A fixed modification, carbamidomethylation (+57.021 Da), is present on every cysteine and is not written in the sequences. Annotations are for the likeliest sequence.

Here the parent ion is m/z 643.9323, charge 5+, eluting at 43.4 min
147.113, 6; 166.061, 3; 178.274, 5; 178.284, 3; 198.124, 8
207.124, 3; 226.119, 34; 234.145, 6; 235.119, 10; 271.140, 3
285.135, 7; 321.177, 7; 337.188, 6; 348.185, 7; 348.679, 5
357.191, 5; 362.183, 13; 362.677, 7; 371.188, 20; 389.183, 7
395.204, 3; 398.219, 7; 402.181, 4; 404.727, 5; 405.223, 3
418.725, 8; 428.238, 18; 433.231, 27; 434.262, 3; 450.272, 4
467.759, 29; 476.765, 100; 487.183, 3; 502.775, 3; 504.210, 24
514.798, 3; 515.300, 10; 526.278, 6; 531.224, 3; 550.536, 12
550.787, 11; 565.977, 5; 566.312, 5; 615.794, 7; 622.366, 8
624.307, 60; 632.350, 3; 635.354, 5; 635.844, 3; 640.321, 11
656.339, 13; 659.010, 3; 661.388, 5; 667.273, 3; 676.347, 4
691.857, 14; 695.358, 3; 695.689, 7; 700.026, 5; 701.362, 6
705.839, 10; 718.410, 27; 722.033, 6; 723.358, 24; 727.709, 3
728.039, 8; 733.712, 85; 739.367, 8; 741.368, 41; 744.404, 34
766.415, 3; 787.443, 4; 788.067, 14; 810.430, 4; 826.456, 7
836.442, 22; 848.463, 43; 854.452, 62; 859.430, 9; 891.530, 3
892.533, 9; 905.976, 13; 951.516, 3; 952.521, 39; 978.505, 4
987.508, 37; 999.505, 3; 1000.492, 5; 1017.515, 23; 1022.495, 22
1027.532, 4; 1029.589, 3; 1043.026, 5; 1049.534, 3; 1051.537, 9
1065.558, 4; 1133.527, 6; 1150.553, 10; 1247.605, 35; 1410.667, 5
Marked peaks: 147.113 y1 +K | 234.145 y2 +S | 321.177 y3 +S | 434.262 y4 +L | 661.388 y7 +GGL | 718.410 y8 +G | 428.238 y9²⁺ +H | 952.521 y10 +P | 476.765 y10²⁺ | 848.463 y16²⁺ | 565.977 y16³⁺ | 905.976 y17²⁺ +D | 987.508 y18²⁺ +Y | 1051.537 y19²⁺ +Q | 701.362 y19³⁺ | 733.712 y20³⁺ +P | 788.067 y21³⁺ +Y | 285.135 b2 +FH | 398.219 b3 +L | 526.278 b4 +Q | 640.321 b5 +N | 741.368 b6 +T | 371.188 b6²⁺ | 854.452 b7 +L | 1017.515 b8 +Y | 467.759 y10-H2O²⁺ | 1049.534 y11-H2O | 978.505 y18-H2O²⁺ | 1043.026 y19-NH3²⁺ | 723.358 b6-H2O | 362.183 b6-H2O²⁺ | 362.677 b6-NH3²⁺ | 836.442 b7-H2O | 418.725 b7-H2O²⁺ | 999.505 b8-H2O | 1000.492 b8-NH3 | 826.456 a7 | 198.124 int PQ-CO | 207.124 int PH-CO | 226.119 int PQ | 235.119 int PH | 389.183 int YPQ | 504.210 int PQYD | 744.404 int PVYRLD | 566.312 y16³⁺+i
Interpretation: FHLQNTLYPQYDPVYRLDPHGGGLLSSK
Probability correct: 0.99
Not ruled out: none in contention
Chemical formula: C148H219N39O42; Precursor mass error: +1.6 ppm; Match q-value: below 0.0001; From protein: Nipped-B-like protein (NIPBL, Q6KC79); Position in protein: 1342-1369; Observed mass: 3214.625 Da; Residues whose order the peaks leave open: F1-H2, P13-D18, G22-L24

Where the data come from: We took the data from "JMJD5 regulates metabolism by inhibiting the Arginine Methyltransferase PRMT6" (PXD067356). Organisms in this study: Homo sapiens and Mus musculus. Sample details: genotype: JMJD5 wild type. The protein sample was treated with trypsin for digestion. How were the spectra acquired? On Orbitrap Fusion Lumos, using HCD.